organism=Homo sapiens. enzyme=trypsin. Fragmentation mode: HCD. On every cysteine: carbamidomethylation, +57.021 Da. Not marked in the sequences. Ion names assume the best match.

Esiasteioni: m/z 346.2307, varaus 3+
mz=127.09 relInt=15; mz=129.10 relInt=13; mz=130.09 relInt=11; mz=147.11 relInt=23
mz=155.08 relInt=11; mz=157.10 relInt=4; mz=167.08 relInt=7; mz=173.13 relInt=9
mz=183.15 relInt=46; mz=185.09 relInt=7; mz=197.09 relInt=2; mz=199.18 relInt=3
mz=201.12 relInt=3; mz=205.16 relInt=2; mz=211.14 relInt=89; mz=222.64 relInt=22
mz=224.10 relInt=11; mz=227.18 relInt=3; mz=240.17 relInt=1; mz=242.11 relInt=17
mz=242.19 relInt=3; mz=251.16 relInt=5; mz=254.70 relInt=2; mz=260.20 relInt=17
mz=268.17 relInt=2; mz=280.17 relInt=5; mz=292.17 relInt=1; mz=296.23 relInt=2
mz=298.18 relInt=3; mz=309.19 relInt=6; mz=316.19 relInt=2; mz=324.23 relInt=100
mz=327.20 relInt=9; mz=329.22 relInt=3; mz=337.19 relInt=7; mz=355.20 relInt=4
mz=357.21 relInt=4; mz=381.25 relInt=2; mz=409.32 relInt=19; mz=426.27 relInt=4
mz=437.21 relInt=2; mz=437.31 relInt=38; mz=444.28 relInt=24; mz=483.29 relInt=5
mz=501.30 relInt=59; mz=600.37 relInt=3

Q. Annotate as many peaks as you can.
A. 147.11 -> y1 +K, 260.20 -> y2 +L, 444.28 -> y4 +PS, 222.64 -> y4²⁺, 501.30 -> y5 +G, 251.16 -> y5²⁺, 600.37 -> y6 +V, 211.14 -> b2 +PI, 324.23 -> b3 +I, 437.31 -> b4 +L, 129.10 -> y1-H2O, 130.09 -> y1-NH3, 242.19 -> y2-H2O, 329.22 -> y3-H2O, 426.27 -> y4-H2O, 483.29 -> y5-H2O, 183.15 -> a2, 296.23 -> a3, 409.32 -> a4, 127.09 -> int GP-CO, 155.08 -> int GP, 157.10 -> int VG, 167.08 -> int PS-H2O, 173.13 -> int SL-CO, 185.09 -> int PS, 199.18 -> int II-CO, 201.12 -> int SL, 224.10 -> int GPS-H2O, 227.18 -> int II, 242.11 -> int GPS, 280.17 -> int PSL-H2O, 298.18 -> int PSL, 355.20 -> int GPSL

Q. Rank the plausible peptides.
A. PIILVGPSLK, 99%

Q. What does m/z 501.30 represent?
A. m/z 501.30 corresponds to y5, i.e. the last 5 residues (GPSLK), charge 1+.

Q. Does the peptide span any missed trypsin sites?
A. No missed sites.